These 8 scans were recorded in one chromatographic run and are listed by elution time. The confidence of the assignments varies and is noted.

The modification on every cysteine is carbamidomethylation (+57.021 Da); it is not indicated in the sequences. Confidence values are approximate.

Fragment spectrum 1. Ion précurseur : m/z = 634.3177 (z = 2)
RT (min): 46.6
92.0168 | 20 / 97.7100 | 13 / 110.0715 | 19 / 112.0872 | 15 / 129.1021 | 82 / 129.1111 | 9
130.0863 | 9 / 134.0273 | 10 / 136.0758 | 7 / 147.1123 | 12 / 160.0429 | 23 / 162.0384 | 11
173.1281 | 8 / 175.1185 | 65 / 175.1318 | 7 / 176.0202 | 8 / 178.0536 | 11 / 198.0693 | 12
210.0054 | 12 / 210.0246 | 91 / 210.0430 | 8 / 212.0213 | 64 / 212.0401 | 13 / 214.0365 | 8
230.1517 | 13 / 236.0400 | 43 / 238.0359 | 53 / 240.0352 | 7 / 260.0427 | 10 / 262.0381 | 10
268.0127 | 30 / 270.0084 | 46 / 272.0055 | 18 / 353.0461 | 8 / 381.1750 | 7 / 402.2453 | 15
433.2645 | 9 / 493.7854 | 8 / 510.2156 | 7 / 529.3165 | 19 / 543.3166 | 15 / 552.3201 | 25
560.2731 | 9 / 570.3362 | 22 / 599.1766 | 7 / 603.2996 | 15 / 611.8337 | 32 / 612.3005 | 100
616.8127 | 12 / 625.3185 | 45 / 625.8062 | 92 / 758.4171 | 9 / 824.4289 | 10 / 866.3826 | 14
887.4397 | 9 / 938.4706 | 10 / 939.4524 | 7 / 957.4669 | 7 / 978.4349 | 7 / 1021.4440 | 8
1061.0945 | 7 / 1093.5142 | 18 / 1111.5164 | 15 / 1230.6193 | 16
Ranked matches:
  TKEEINELNR and a sodium ion in place of a proton (+21.982 Da), position not fixed by the fragments [uncertain, 40%]
  something unlisted [uncertain, 60%]
Observed mass: 1266.621 Da
Labelled peaks: y1 (175.12), y3 (402.25), y6 (758.42), b2 (230.15), b3 (381.18), b4 (510.22), b7 (866.38), b9 (1093.51), y8-NH3 (1021.44), parent-H2O++ (625.32), parent-NH3++ (625.81), Imm-R-NH3 (112.09)

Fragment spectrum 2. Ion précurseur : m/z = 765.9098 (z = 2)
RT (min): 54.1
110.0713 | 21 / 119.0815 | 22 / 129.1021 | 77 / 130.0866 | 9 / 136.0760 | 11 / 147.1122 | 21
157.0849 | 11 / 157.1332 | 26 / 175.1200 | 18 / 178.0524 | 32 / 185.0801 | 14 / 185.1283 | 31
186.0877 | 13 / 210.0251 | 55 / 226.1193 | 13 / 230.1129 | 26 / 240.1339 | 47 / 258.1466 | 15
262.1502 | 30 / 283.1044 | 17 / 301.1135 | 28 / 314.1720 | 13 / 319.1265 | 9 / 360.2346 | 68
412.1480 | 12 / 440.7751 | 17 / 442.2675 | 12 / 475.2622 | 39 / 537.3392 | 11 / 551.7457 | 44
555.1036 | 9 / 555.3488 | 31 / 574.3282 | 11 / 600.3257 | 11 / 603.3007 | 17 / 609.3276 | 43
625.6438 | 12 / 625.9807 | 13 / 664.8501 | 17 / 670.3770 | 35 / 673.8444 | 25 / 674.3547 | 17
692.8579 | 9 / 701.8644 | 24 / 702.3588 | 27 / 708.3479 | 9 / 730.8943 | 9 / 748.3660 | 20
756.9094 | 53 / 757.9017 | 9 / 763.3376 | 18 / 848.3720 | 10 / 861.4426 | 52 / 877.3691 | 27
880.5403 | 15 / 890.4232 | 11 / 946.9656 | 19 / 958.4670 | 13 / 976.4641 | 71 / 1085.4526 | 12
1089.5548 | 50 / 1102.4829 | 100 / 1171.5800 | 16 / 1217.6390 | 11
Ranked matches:
  ALEKLDGTEVN[Deamidated]GRK [secure, 99%]
Molecular formula: C64H111N19O24 | Explained intensity: 51% | Observed mass: 1529.805 Da
Labelled peaks: y1 (147.11), y3 (360.23), y4 (475.26), y5 (574.33), y8 (861.44), y9 (976.46), y10 (1089.55), y11 (1217.64), y11++ (609.33), y12++ (673.84), b2 (185.13), b3 (314.17), b4 (442.27), b5 (555.35), b6 (670.38), b11 (1171.58), b13++ (692.86), y1-H2O (129.10), y1-NH3 (130.09), y9-H2O (958.47), y11-H2O++ (600.33), y12-H2O++ (664.85), b5-H2O (537.34), a2 (157.13), parent-H2O++ (756.91), EK-H2O internal (240.13), EK internal (258.15)

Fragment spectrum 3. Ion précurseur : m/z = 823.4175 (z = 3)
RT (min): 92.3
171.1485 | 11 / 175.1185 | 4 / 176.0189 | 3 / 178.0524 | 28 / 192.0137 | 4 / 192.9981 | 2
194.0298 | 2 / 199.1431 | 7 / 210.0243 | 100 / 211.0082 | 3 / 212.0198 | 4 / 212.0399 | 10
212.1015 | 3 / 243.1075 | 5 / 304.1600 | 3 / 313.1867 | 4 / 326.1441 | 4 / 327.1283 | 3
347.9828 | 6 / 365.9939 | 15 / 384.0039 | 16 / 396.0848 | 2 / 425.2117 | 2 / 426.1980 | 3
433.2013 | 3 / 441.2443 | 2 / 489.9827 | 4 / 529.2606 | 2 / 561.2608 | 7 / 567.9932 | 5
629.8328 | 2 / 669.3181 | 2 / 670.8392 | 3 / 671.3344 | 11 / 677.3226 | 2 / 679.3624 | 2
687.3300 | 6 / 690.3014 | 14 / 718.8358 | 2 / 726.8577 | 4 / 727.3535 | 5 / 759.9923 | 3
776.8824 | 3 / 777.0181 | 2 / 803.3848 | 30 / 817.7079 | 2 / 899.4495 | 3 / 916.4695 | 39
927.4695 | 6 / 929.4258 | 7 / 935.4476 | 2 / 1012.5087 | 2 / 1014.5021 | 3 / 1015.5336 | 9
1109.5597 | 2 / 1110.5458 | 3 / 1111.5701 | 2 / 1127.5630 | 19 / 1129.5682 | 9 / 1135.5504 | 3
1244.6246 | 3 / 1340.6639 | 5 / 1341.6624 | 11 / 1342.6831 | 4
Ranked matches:
  VVNQGTGKDLDPN[Deamidated]NVIIEQEER [probable, 90%]
  VVNQGTGKDLDPNN[Deamidated]VIIEQEER [outside chance, 5%]
Molecular formula: C103H170N30O40 | Explained intensity: 46% | Observed mass: 2467.231 Da
Labelled peaks (best match): y1 (175.12), y2 (304.16), y3 (433.20), y4 (561.26), y5 (690.30), y6 (803.38), y7 (916.47), y8 (1015.53), y9 (1129.57), y10 (1244.62), y11 (1341.66), y11++ (671.33), y16++ (935.45), y18++ (1014.50), y20++ (1135.55), b2 (199.14), b3 (313.19), b4 (441.24), b9 (899.45), b11 (1127.56), b14++ (727.35), b15++ (776.88), y9-H2O (1111.57), b11-H2O (1109.56), b11-NH3 (1110.55), b14-NH3++ (718.84), a2 (171.15), NQ internal (243.11), PN[Deamidated]N internal (327.13), PN[Deamidated]NV internal (426.20)

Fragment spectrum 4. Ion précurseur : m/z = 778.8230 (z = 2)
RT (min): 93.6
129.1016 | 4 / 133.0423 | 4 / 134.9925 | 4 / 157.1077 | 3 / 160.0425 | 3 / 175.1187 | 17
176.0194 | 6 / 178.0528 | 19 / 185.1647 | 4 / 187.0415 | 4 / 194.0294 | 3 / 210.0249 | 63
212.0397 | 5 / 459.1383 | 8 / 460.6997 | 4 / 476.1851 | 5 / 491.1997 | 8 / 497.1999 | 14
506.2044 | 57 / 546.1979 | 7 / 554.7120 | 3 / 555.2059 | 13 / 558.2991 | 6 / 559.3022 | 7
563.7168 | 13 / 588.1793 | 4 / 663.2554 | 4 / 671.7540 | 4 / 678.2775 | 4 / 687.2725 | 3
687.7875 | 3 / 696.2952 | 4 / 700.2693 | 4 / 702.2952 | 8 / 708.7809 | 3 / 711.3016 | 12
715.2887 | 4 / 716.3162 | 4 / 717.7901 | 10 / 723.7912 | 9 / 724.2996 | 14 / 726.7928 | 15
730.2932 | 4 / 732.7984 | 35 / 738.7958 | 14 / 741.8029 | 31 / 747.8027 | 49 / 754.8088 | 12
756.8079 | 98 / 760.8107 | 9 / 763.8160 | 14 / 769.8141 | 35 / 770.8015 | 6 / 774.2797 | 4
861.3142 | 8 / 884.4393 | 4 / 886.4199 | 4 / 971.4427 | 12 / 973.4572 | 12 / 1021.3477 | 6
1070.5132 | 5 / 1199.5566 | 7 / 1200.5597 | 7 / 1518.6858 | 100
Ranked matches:
  LTSEDSAVYFCAR and a calcium ion in place of two protons (+37.947 Da), position not fixed by the fragments [outside chance, 35%]
  something unlisted [favoured, 65%]
Observed mass: 1555.631 Da
Labelled peaks: y1 (175.12), y5 (716.32), y7 (886.42), y8 (973.46), y11++ (671.75), y1-H2O (157.11), parent-H2O++ (769.81), Imm-C(cam) (133.04)

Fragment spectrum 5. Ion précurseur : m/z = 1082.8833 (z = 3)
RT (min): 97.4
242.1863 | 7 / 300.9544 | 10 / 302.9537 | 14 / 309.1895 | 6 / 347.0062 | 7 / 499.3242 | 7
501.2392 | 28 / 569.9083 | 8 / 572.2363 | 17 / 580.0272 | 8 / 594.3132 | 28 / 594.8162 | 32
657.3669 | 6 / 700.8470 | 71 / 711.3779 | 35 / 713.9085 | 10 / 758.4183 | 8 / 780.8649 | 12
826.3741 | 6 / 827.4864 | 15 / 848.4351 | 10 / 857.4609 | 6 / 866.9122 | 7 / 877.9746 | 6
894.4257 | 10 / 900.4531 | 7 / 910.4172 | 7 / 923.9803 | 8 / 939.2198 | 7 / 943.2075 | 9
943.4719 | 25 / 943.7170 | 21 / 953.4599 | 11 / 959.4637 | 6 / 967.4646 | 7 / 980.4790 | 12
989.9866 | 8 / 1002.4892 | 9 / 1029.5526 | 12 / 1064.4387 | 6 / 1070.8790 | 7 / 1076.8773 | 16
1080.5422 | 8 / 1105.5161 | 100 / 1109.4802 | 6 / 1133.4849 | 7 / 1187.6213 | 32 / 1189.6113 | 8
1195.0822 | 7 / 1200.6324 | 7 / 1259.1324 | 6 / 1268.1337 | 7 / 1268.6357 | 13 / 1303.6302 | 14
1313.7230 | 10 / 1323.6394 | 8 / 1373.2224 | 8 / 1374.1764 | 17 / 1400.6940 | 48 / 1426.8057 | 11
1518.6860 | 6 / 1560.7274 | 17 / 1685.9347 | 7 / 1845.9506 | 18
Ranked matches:
  LKEKTEQETLLLSTACPPTQEHPLPNDR selected as M+1 [secure, 99%]
Molecular formula: C139H229N39O48S | Explained intensity: 47% | Observed mass: 3245.628 Da (M+1 peak)
Labelled peaks: y4 (501.24), y6 (711.38), y7 (848.44), y11 (1303.63), y12 (1400.69), y12++ (700.85), y13 (1560.73), y13++ (780.86), y15++ (866.91), y16++ (910.42), y21++ (1195.08), y22++ (1259.13), y23++ (1323.64), y24++ (1374.18), b2 (242.19), b4 (499.32), b7 (857.46), b10 (1200.63), b11 (1313.72), b11++ (657.37), b12 (1426.81), b12++ (713.91), b15 (1685.93), b16 (1845.95), b22++ (1268.13), b24++ (1373.22), y8-H2O (959.46), parent-NH3+++ (1076.88), b22++ isotope (1268.64)

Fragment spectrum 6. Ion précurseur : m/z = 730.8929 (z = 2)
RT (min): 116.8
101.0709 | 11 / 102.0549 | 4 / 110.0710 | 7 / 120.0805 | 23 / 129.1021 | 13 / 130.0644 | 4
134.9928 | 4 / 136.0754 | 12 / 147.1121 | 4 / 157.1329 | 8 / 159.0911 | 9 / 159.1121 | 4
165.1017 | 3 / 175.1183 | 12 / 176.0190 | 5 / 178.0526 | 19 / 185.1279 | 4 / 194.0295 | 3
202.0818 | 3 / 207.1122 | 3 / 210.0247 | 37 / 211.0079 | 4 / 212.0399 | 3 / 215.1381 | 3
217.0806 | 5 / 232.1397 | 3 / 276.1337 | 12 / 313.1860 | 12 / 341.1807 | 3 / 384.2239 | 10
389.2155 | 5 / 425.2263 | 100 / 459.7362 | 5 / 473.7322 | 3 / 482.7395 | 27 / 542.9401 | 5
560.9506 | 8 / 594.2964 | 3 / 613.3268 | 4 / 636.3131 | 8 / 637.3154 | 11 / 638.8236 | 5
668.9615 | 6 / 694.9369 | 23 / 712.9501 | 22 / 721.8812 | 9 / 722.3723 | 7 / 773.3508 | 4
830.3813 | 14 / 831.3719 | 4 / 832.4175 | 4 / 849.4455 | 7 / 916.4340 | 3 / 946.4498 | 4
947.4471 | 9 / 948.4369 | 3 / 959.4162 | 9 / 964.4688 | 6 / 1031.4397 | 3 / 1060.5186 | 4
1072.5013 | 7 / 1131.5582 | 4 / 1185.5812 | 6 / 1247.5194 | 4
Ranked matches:
  AIQALN[Deamidated]GRWFAGR [secure, 99%]
Molecular formula: C66H101N21O17 | Explained intensity: 47% | Observed mass: 1459.771 Da
Labelled peaks: y1 (175.12), y2 (232.14), y7 (849.45), y7++ (425.23), y8 (964.47), y8++ (482.74), y11++ (638.82), b2 (185.13), b3 (313.19), b4 (384.22), y7-NH3 (832.42), y8-NH3 (947.45), y10-NH3 (1131.56), a2 (157.13), parent-H2O++ (721.88), parent-NH3++ (722.37), FAG internal (276.13), Imm-Q (101.07), Imm-F (120.08), Imm-W (159.09)

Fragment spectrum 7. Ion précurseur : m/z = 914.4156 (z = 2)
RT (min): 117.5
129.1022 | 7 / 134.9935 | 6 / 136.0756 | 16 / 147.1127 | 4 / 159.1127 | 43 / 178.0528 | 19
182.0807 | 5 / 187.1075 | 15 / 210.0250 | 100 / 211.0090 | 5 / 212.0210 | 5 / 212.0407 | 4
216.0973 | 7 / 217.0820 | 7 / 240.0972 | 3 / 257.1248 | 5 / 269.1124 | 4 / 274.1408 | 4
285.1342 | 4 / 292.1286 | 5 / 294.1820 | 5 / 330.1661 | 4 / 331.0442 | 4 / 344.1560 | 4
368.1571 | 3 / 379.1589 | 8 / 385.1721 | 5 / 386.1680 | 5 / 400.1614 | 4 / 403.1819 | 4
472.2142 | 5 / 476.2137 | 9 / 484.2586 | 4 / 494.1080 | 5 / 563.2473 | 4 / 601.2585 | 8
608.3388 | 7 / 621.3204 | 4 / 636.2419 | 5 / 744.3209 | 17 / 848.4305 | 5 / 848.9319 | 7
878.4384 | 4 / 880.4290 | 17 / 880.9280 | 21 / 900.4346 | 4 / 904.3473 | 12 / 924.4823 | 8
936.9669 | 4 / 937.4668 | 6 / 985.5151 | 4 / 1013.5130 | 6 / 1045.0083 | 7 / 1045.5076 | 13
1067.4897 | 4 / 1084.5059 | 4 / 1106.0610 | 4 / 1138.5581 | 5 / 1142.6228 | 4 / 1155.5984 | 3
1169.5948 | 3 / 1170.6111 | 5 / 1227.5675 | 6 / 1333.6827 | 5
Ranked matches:
  SQQQEPLLCPSYQSY [secure, 99%]
Molecular formula: C79H118N20O28S | Explained intensity: 25% | Observed mass: 1826.817 Da | Termini: one end was not made by the enzyme
Labelled peaks: y1 (182.08), y2 (269.11), y6 (744.32), y7 (904.35), y10 (1227.57), b2 (216.10), b3 (344.16), b4 (472.21), b5 (601.26), b8 (924.48), b9 (1084.51), y3-H2O (379.16), b9-NH3 (1067.49), QQE-H2O internal (368.16), QQE internal (386.17), PSYQ internal (476.21), PLLC internal (484.26), PSYQS internal (563.25), Imm-Y (136.08)

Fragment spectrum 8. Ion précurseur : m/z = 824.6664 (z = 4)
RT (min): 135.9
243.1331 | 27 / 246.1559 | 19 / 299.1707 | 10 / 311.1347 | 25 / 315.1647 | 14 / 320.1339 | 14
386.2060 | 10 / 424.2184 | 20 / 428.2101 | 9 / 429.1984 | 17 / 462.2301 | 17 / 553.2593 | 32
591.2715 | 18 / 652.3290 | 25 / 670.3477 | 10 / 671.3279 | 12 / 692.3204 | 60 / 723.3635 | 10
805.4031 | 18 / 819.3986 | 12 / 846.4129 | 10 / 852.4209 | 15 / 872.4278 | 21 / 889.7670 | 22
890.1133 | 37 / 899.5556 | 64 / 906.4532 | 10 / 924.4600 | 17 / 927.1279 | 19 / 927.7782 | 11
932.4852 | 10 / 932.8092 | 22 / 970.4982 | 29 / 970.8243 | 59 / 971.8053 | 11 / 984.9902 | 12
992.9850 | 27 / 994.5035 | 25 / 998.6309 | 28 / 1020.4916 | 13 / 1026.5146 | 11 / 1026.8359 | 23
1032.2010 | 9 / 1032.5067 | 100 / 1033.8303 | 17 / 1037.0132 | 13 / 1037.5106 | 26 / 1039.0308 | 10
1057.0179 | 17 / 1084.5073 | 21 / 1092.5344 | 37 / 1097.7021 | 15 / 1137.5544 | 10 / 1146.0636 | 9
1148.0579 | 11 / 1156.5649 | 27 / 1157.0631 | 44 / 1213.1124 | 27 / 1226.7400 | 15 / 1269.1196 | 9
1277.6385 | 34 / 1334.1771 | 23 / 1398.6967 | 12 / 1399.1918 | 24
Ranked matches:
  TVNALEIELQAQHNLRDSLENTLTESEAR selected as M+1 [favoured, 70%]
  something unlisted [outside chance, 30%]
Observed mass: 3294.636 Da (M+1 peak)
Labelled peaks: y2 (246.16), y4 (462.23), y5 (591.27), y6 (692.32), y7 (805.40), y8 (906.45), y9 (1020.49), y16++ (924.46), y17++ (992.99), y18++ (1057.02), y19++ (1092.53), y20++ (1156.56), y21++ (1213.11), y22++ (1277.64), y23++ (1334.18), y23+++ (889.77), y24++ (1398.70), y24+++ (932.81), y25+++ (970.50), y27+++ (1032.20), b3 (315.16), b4 (386.21), y20-NH3++ (1148.06), y22-NH3++ (1269.12), NAL internal (299.17), y25+++ isotope (970.82), y20++ isotope (1157.06), y24++ isotope (1399.19)

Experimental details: The study's record names Homo sapiens and Mus musculus. Protease used: trypsin. MS used: Q Exactive.